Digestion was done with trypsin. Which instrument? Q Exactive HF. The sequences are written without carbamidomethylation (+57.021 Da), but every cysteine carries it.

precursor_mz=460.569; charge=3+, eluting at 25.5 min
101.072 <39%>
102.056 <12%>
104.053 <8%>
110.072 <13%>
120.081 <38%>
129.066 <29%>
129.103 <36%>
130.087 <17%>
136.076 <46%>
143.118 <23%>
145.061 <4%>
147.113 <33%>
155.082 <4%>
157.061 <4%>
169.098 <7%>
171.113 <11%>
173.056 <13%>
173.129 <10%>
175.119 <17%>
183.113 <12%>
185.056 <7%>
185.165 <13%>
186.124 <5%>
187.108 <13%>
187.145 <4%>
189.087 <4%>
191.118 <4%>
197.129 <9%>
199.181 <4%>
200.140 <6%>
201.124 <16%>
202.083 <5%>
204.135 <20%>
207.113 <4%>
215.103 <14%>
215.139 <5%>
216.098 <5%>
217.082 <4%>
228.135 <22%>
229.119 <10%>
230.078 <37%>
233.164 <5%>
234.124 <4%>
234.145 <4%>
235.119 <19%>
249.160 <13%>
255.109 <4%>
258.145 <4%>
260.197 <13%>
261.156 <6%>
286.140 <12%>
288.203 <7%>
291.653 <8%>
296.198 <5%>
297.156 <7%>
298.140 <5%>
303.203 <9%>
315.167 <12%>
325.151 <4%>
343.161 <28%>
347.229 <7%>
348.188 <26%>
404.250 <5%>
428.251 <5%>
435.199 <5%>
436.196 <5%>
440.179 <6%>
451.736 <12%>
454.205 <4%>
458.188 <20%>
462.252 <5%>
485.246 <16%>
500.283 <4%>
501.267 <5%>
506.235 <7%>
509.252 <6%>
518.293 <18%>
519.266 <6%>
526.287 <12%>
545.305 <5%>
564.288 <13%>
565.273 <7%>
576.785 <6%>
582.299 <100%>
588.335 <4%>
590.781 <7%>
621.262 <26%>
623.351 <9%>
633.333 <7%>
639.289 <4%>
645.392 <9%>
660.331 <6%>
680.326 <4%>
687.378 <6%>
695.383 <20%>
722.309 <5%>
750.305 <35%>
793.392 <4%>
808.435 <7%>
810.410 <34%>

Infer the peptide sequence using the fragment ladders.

Precursor m/z 460.569 at 3+ works out to 1378.685 Da neutral mass.

y series, read from the C-terminus, starting from water plus a proton (19.018):
y1 147.113: +128.095 = K
y2 261.156: +114.043 = N
y3 348.188: +87.032 = S
y4 485.246: +137.058 = H
y5 582.299: +97.053 = P
y6 695.383: +113.084 = L/I
y7 810.410: +115.027 = D
Delta mass, final y ion to intact peptide (MH+): 569.28 = an unresolved gap

Stepping through the b ions from the N-terminus, beginning from a proton (1.007):
b? 129.066: +128.059 = a gap that may be Q, or A + G (this step gives no order)
b? 228.135: +99.069 = V
b? 343.161: +115.026 = D

Given the precursor mass, the b ion at 343.161 and the y ion at 810.410 break bonds that are 227.13 apart: a gap that may be A + R, or L/I + N, or Q + V (this step gives no order)

What the steps support is [128.059]VD[227.13]DLPHSNK; they leave the rest open. Each L may be isoleucine.

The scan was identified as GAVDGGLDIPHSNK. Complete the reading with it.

GA weighs 128.059, for the gap of 128.059.
GGL weighs 227.127, for the gap of 227.13.
Calculated mass 1378.684 Da; observed 1378.685 Da.

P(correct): 0.99
Fragment annotation: 101.072 a2 | 110.072 Imm-H | 129.066 b2 | 129.103 y1-18 | 130.087 y1-17 | 147.113 y1 | 200.140 a3 | 228.135 b3 | 230.078 DGG internal | 234.124 y4-18^2 | 261.156 y2 | 286.140 AVD internal | 291.653 y5^2 | 315.167 a4 | 325.151 b4-18 | 343.161 b4 | 348.188 y3 | 436.196 PHSN internal | 462.252 y8^2 | 485.246 y4 | 519.266 y10^2 | 564.288 y5-18 | 565.273 y5-17 | 576.785 y11^2 | 582.299 y5 | 695.383 y6 | 793.392 y7-17 | 810.410 y7